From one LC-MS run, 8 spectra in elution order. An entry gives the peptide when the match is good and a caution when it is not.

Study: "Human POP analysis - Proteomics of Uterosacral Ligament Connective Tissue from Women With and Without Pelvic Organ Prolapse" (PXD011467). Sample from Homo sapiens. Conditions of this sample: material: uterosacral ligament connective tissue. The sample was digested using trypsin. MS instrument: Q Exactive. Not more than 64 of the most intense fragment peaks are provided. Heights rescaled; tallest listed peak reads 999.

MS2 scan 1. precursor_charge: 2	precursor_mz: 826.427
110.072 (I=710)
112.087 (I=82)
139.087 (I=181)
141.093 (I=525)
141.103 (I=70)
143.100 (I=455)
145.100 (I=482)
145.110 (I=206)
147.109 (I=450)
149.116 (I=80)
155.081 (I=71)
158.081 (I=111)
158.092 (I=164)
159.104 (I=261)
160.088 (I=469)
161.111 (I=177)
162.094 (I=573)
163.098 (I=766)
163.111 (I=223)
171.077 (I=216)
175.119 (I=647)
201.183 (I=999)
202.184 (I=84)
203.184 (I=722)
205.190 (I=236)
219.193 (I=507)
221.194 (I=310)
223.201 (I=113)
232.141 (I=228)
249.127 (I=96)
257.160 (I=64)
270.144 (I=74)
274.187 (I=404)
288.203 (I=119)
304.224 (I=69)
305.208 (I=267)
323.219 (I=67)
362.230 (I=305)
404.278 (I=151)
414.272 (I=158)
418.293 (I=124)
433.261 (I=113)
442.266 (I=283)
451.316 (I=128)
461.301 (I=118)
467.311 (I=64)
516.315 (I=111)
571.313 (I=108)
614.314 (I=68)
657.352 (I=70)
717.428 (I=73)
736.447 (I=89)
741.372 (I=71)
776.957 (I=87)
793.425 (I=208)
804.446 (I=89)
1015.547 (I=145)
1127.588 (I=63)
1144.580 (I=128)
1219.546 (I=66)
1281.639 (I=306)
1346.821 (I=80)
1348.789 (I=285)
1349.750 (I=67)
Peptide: [iTRAQ8plex]-HESM[Oxidation]ISELEVR with an M+2 precursor [almost certain, 99%]
Matched peaks:
175.119,y1
274.187,y2
516.315,y4
442.266,b1
571.313,b2
158.092,y1-NH3
257.160,y2-NH3
1015.547,y9-CH4SO
1144.580,y10-CH4SO
414.272,a1
793.425,p-CH4SO++
110.072,imm H
112.087,imm R-NH3

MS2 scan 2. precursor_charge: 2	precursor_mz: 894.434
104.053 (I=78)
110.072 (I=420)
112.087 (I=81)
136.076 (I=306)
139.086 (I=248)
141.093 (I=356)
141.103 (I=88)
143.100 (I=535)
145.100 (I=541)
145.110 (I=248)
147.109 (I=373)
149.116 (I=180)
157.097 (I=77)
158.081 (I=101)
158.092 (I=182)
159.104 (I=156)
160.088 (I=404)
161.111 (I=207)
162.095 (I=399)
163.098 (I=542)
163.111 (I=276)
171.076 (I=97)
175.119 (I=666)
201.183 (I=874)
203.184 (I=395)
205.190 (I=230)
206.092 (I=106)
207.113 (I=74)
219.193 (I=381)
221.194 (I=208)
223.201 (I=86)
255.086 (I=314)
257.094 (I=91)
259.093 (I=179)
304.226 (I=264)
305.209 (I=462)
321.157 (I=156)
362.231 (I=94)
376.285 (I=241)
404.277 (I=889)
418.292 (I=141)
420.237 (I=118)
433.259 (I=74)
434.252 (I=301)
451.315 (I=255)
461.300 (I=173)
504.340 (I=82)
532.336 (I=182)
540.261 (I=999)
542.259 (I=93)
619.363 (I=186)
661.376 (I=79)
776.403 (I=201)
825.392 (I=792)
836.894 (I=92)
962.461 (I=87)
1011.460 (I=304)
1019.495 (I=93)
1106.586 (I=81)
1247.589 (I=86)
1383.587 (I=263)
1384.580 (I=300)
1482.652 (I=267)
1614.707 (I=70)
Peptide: [iTRAQ8plex]-VGAEDADGIDMAYR with an M+1 precursor [almost certain, 99%]
Matched peaks:
175.119,y1
540.261,y4
825.392,y7
1011.460,y9
1383.587,y13
404.277,b1
461.300,b2
532.336,b3
661.376,b4
776.403,b5
962.461,b7
1019.495,b8
1247.589,b10
158.092,y1-NH3
321.157,y2-NH3
376.285,a1
504.340,a3
104.053,imm M
112.087,imm R-NH3
136.076,imm Y
305.209,intact tag
1384.580,y13 M+1

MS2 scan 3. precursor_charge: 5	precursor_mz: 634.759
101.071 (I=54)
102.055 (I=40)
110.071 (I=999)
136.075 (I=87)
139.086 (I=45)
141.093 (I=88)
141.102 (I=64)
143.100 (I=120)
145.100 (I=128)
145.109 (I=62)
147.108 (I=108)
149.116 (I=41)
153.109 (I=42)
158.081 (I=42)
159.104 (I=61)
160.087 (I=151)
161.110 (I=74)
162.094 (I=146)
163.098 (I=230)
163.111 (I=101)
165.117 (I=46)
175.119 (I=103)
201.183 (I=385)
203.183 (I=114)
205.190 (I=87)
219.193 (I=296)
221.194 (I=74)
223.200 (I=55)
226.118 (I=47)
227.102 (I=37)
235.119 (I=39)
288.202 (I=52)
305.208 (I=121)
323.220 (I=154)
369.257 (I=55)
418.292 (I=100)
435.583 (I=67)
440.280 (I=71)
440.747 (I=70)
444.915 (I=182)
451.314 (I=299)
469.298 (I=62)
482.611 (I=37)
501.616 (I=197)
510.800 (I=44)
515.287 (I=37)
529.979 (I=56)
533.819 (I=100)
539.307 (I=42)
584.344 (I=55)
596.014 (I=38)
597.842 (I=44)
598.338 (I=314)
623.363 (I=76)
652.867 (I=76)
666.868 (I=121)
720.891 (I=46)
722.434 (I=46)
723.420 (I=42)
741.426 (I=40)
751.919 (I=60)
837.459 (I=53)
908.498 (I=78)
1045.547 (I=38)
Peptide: [iTRAQ8plex]-K[iTRAQ8plex]AEEEHLGILGPQLHADVGDK[iTRAQ8plex] with an M+1 precursor [almost certain, 98%]
Matched peaks:
451.314,y1
623.363,y3
722.434,y4
837.459,y5
908.498,y6
1045.547,y7
720.891,y11++
369.257,b1++
469.298,b3++
533.819,b4++
598.338,b5++
666.868,b6++
444.915,b6+++
723.420,b7++
482.611,b7+++
751.919,b8++
501.616,b8+++
539.307,b9+++
596.014,b11+++
226.118,PQ internal
101.071,imm Q
102.055,imm E
110.071,imm H
305.208,intact tag

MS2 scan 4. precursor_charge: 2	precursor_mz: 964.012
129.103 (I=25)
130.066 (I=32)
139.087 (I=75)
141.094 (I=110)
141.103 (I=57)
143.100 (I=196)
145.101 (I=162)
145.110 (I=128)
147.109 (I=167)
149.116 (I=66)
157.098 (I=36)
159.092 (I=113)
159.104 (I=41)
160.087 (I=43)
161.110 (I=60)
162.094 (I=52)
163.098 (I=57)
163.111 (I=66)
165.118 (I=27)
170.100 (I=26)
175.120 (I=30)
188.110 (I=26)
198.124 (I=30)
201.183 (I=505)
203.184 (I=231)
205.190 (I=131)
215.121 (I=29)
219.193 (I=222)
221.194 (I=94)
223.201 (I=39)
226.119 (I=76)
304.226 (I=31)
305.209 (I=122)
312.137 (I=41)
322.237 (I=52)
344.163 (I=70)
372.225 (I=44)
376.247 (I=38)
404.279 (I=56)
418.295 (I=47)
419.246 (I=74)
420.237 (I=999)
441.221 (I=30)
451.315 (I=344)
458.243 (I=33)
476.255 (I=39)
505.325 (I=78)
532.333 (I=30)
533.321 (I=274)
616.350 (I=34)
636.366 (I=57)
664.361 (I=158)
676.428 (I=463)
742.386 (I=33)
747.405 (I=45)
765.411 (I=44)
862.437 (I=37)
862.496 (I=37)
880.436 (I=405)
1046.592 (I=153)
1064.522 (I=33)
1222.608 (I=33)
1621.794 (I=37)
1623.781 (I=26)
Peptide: [iTRAQ8plex]-DIMTDPSWPQK[iTRAQ8plex] with an M+1 precursor [almost certain, 99%]
Matched peaks:
451.315,y1
676.428,y3
862.496,y4
1046.592,y6
420.237,b1
533.321,b2
664.361,b3
765.411,b4
880.436,b5
1064.522,b7
747.405,b4-H2O
862.437,b5-H2O
505.325,a2
636.366,a3
198.124,PQ-CO internal
226.119,PQ internal
159.092,imm W
305.209,intact tag

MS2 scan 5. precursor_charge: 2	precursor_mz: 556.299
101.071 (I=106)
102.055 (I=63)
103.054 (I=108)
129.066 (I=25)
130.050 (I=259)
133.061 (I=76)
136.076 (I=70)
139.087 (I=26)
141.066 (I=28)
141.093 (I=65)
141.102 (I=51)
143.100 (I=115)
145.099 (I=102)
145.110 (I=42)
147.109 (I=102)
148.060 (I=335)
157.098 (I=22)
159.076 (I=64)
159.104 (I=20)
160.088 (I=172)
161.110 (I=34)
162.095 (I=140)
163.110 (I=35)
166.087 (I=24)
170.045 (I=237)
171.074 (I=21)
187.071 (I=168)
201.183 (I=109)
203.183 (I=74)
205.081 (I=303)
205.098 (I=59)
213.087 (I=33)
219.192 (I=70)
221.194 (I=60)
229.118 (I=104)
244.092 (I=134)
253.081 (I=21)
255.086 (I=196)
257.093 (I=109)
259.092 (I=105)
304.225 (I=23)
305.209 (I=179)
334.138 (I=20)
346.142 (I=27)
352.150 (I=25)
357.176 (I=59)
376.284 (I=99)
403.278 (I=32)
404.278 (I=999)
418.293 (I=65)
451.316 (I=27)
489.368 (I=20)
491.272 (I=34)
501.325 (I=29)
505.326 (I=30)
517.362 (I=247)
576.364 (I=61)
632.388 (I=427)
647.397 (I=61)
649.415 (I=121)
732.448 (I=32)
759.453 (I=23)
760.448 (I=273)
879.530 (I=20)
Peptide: [iTRAQ8plex]-VIDQFGE [more likely than not, 75%] / [iTRAQ8plex]-VLDQFGE [less likely, 25%]
I/L variants: identical fragment masses.
Matched peaks, assuming the first:
148.060,y1
205.081,y2
352.150,y3
404.278,b1
517.362,b2
632.388,b3
760.448,b4
130.050,y1-H2O
187.071,y2-H2O
334.138,y3-H2O
376.284,a1
489.368,a2
732.448,a4
205.098,FG internal
229.118,ID internal
244.092,DQ internal
357.176,IDQ internal
101.071,imm Q
102.055,imm E
305.209,intact tag

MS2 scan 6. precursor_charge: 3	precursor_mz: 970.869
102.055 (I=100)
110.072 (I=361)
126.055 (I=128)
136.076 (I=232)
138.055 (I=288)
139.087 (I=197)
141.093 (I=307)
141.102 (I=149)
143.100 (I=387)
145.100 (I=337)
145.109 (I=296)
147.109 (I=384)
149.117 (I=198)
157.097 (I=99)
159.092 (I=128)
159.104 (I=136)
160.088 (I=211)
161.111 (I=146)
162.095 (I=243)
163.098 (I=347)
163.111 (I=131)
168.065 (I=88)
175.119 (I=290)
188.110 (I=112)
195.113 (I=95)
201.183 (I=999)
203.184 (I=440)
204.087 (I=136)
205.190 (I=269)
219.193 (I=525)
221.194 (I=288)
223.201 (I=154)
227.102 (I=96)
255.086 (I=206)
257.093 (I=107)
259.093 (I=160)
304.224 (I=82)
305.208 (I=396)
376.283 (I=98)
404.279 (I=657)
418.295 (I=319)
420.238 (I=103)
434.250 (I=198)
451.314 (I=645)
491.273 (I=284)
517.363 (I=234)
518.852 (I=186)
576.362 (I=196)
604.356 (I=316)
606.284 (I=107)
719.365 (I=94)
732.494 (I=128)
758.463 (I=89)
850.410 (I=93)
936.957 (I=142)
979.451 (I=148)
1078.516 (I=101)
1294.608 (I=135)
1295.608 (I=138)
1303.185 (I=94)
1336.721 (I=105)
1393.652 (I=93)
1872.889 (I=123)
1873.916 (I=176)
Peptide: [iTRAQ8plex]-VLSK[iTRAQ8plex]PPEGVVSEVEMLSSQER with an M+2 precursor [almost certain, 99%]
Matched peaks:
175.119,y1
606.284,y5
719.365,y6
850.410,y7
979.451,y8
1078.516,y9
1294.608,y11
1393.652,y12
1872.889,y17
936.957,y17++
404.279,b1
517.363,b2
518.852,b4++
758.463,b9++
376.283,a1
102.055,imm E
1295.608,y11 M+1

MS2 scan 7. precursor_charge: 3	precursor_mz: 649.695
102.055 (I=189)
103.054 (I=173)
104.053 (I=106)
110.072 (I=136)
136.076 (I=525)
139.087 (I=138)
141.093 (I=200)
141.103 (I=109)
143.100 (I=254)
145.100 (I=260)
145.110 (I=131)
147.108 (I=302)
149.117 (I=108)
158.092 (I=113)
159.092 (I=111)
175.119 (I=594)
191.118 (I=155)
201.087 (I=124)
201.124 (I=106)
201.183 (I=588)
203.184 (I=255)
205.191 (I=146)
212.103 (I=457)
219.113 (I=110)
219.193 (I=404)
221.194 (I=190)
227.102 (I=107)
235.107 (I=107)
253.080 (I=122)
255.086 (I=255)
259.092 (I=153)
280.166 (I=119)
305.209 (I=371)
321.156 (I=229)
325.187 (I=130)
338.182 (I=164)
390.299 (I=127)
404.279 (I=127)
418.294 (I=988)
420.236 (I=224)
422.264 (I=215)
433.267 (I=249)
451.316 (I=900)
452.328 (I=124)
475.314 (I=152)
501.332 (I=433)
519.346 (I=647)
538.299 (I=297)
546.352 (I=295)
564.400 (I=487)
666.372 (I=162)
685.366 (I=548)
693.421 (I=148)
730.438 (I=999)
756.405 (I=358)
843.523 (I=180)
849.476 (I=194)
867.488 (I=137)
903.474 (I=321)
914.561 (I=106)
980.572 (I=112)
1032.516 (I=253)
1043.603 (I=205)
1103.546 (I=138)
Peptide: [iTRAQ8plex]-ITPNLAEFAFSLYR with an M+1 precursor [almost certain, 99%]
Matched peaks:
175.119,y1
338.182,y2
538.299,y4
685.366,y5
756.405,y6
903.474,y7
1032.516,y8
1103.546,y9
418.294,b1
519.346,b2
730.438,b4
843.523,b5
914.561,b6
1043.603,b7
158.092,y1-NH3
321.156,y2-NH3
501.332,b2-H2O
390.299,a1
191.118,FA-CO internal
201.087,AE internal
201.124,SL internal
212.103,PN internal
219.113,FA internal
235.107,FS internal
325.187,PNL internal
102.055,imm E
136.076,imm Y

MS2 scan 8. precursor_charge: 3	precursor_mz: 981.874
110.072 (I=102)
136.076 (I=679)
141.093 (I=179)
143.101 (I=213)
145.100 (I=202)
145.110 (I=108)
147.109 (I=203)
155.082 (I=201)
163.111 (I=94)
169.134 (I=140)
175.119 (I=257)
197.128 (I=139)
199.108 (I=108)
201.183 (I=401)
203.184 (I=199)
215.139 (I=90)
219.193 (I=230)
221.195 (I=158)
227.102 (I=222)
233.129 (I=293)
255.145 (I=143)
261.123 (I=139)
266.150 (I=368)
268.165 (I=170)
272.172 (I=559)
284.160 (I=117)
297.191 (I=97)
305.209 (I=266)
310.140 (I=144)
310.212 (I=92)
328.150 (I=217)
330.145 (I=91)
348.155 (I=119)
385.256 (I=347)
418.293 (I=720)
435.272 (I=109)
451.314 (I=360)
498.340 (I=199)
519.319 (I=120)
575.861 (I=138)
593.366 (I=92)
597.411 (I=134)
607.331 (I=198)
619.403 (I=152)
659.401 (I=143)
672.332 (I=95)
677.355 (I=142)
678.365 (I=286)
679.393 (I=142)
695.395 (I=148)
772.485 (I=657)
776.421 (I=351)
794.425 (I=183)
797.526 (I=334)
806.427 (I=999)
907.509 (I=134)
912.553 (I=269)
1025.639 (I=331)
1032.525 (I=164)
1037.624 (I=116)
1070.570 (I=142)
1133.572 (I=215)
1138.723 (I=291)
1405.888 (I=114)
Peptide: [iTRAQ8plex]-TGGSAQPETPYSGPGLLIDSLVLLPR with an M+1 precursor [almost certain, 99%]
Matched peaks:
175.119,y1
272.172,y2
385.256,y3
498.340,y4
597.411,y5
797.526,y7
912.553,y8
1025.639,y9
1138.723,y10
1405.888,y13
607.331,b4
678.365,b5
806.427,b6
1032.525,b8
1133.572,b9
255.145,y2-NH3
268.165,PGL internal
310.140,PET-H2O internal
328.150,PET internal
330.145,PYS-H2O internal
348.155,PYS internal
136.076,imm Y